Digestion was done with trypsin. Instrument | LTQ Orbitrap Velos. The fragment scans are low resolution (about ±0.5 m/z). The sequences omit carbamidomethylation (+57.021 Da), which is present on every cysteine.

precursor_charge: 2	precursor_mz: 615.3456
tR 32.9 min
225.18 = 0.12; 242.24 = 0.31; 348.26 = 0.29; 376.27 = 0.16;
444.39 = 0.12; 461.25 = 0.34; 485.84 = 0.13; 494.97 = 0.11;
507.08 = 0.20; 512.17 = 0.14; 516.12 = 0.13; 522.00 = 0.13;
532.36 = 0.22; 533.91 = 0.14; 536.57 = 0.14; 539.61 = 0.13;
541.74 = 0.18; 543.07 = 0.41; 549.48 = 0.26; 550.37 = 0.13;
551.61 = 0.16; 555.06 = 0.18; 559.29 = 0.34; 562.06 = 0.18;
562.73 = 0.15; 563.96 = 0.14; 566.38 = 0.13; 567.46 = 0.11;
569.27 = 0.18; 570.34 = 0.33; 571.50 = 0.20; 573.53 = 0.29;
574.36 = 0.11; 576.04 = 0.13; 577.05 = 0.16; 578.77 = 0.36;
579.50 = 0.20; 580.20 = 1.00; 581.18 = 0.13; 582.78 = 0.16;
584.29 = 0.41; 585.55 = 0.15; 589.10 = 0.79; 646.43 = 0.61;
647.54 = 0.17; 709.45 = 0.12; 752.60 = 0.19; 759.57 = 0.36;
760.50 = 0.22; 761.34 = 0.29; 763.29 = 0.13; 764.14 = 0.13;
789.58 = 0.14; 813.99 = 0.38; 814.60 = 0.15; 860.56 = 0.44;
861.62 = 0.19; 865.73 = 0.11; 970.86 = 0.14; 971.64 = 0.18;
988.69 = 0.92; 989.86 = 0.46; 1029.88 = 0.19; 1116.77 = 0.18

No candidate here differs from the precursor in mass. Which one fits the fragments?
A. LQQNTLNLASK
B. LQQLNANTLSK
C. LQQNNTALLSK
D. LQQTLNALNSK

Option D: LQQTLNALNSK.

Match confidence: 0.99
Explained peaks: 225.18: b2-NH3, 242.24: b2, 348.26: y3, 461.25: y4, 494.97: y9++, 532.36: y5, 559.29: y10++, 566.38: b5-H2O, 584.29: b5, 646.43: y6, 647.54: y6 isotope, 759.57: y7, 760.50: y7 isotope, 860.56: y8, 861.62: y8 isotope, 988.69: y9, 989.86: y9 isotope, 1116.77: y10